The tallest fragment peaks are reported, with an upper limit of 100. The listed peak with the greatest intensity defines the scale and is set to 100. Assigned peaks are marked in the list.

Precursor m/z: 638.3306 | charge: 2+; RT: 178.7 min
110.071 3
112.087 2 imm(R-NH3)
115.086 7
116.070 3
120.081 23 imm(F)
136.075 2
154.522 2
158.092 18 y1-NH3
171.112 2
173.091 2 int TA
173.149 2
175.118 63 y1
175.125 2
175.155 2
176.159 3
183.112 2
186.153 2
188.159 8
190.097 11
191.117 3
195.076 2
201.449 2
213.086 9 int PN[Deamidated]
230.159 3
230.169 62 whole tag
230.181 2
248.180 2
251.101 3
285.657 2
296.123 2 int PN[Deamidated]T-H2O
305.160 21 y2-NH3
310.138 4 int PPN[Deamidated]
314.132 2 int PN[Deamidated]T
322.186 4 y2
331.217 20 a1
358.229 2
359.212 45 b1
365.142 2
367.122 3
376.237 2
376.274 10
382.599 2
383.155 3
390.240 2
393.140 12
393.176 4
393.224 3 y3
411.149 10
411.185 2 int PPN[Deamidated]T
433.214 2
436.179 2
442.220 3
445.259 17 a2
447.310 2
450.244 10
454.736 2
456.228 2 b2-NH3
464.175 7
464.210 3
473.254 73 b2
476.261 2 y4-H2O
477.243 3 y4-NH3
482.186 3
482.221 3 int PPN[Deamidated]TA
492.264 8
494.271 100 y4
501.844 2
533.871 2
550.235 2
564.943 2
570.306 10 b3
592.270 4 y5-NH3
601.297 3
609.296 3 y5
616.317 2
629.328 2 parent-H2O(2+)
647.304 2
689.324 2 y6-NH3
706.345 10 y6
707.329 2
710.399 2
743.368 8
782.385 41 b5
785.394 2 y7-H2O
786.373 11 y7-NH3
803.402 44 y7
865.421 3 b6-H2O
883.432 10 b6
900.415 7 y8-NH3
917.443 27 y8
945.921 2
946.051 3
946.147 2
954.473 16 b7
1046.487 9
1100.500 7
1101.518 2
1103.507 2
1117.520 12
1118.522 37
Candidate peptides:
* [TMT6plex]-ENPPN[Deamidated]TAFR [0.99]
Modifications: a TMT 6/10/11-plex tag on the N-terminus and deamidation on N5
Formula: C53[13C]4H87N14[15N]O18
Theoretical neutral mass: 1274.6458 Da
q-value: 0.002
Protein: Parkin-co-regulated gene product (PACRG, B1B601)
Taxon: Chlamydomonas reinhardtii

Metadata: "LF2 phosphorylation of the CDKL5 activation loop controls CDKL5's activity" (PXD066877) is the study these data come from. organism=Chlamydomonas reinhardtii. Sample details: method: TMT 6-plex, Q Exactive Plus. For digestion, trypsin was used. Acquired with HCD fragmentation.